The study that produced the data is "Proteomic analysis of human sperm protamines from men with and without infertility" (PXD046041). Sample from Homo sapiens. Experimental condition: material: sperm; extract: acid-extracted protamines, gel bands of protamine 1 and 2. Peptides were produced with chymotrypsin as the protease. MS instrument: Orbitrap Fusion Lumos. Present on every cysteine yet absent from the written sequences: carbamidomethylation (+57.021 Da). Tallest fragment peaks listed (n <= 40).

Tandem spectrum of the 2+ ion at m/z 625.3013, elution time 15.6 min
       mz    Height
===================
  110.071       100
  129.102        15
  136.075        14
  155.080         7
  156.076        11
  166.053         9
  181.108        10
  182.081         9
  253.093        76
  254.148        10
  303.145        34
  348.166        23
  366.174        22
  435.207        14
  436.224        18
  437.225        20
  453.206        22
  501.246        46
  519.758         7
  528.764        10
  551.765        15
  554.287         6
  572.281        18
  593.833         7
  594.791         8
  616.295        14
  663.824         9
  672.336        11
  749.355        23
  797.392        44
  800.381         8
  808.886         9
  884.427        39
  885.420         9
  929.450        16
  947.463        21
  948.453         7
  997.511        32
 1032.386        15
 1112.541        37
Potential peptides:
#1 HDISPQAPTHF | 0.99
Elemental formula: C56H80N16O17
Calculated monoisotopic mass: 1248.5887 Da
Intensity explained: 69%
Bonds covered: 7 of 10
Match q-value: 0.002
Annotated peaks:
110.071: Imm-H
253.093: b2
303.145: y2
348.166: b3-H2O
366.174: b3
453.206: b4
501.246: y4
572.281: y5
616.295: precursor-H2O^2
749.355: b7
797.392: y7
884.427: y8
929.450: b9-H2O
947.463: b9
997.511: y9
1112.541: y10